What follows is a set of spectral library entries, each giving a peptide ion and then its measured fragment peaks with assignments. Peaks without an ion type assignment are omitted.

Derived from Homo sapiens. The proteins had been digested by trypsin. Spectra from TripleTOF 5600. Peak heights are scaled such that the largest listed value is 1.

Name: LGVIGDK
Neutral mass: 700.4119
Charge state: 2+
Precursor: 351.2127
                 m/z    RelativeIntensity                  Ion
            588.3376                1.000                   y6
            531.3168                0.147                   y5
            432.2474                0.450                   y4
            319.1612                0.291                   y3
            286.1430                0.031         IGD internal
            270.1864                0.079                   b3
            266.1649                0.027                y5 2+
            262.1355                0.046                   y2
            242.1821                0.028                   a3
            171.1107                0.075                   b2
            147.1109                0.035                   y1
            143.1181                0.026                   a2
            130.0854                0.026               y1-NH3
             86.0945                0.238         immonium L/I
//
Estimated confidence: 99%

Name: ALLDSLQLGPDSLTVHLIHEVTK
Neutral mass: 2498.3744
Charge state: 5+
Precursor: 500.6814
                 m/z    RelativeIntensity                  Ion
            976.5739                0.277                   y8
            794.9487                0.581               y14 2+
            746.4128                0.575               y13 2+
            741.4088                0.489                   b7
            737.3997                0.234           y13-H2O 2+
            726.4235                0.451                   y6
            688.8957                0.617               y12 2+
            645.3780                0.431               y11 2+
            613.3615                0.255                   b6
            613.3301                0.553                   y5
            595.3355                0.468               b6-H2O
            588.8390                0.453               y10 2+
            549.2980                0.411               y15 3+
            530.2988                1.000               y14 3+
            488.7795                0.320                y8 2+
            270.1063                0.255         GPD internal
            248.1600                0.234                   y2
            157.1329                0.625                   a2
             86.0966                0.970         immonium L/I
//
Estimated confidence: 99%